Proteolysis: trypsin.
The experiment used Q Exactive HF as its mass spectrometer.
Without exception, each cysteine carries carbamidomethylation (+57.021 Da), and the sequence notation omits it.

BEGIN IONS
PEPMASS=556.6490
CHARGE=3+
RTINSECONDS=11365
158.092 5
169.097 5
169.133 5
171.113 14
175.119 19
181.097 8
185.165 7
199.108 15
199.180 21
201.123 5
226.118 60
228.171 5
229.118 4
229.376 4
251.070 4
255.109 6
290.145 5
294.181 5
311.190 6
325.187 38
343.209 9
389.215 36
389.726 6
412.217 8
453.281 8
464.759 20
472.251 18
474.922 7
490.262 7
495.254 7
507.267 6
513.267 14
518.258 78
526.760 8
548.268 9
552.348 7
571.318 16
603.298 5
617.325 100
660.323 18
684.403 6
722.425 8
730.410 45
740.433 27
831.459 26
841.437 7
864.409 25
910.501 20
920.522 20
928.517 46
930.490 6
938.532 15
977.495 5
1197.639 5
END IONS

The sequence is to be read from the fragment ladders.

A precursor at m/z 556.6490 with charge 3+ means a neutral mass of 1666.925 Da.

Starting from water plus a proton (19.018), the y series reads from the C-terminus:
y1 175.119: +156.101 = R
y2 290.145: +115.026 = maybe D
y3 389.215: +99.070 = V
y4 518.258: +129.043 = E
y5 617.325: +99.067 = V
y6 730.410: +113.085 = L/I
y7 831.459: +101.049 = T
y8 928.517: +97.058 = P
Interval from the last y ion to the full peptide (MH+): 739.42 = an unread stretch

b-ion series, N-terminus onward, starting at 1.007 (a proton):
b2 228.171: +227.164 = possibly K + V
b4 453.281: +225.110 = possibly P + Q
b5 552.348: +99.067 = V
b7 740.433: +188.085 = possibly S + T
b9 938.532: +198.099 = possibly P + T

Combined: <gap 227.164><gap 225.110>V<gap 188.085>PTLVEV<gap 115.026>R. These steps give only the mass of each gap. L is written for L/I.

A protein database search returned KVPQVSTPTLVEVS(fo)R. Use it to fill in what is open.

- KV: calculated 227.163, observed 227.164
- PQ: calculated 225.111, observed 225.110
- ST: calculated 188.080, observed 188.085
- S(fo): calculated 115.027, observed 115.026
Its calculated mass is 1666.925 Da, and the precursor gives 1666.925.

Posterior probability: 90%
Assigned peaks: 617.325 -> y5, 518.258 -> y4, 226.118 -> int(PQ), 928.517 -> y8, 730.410 -> y6, 325.187 -> int(VPQ), 389.215 -> y3, 740.433 -> b7, 831.459 -> y7, 910.501 -> y8-18, 464.759 -> y8^2+, 920.522 -> b9-18, 175.119 -> y1, 938.532 -> b9, 199.108 -> int(TP), 513.267 -> int(PQVST), 171.113 -> int(TP-28), 412.217 -> int(PQVS), 722.425 -> b7-18, 181.097 -> int(TP-18), 453.281 -> b4, 552.348 -> b5, 311.190 -> b6-18^2+, 1197.639 -> y11-18, 201.123 -> int(VE-28), 290.145 -> y2, 158.092 -> y1-17, 228.171 -> b2, 229.118 -> int(VE)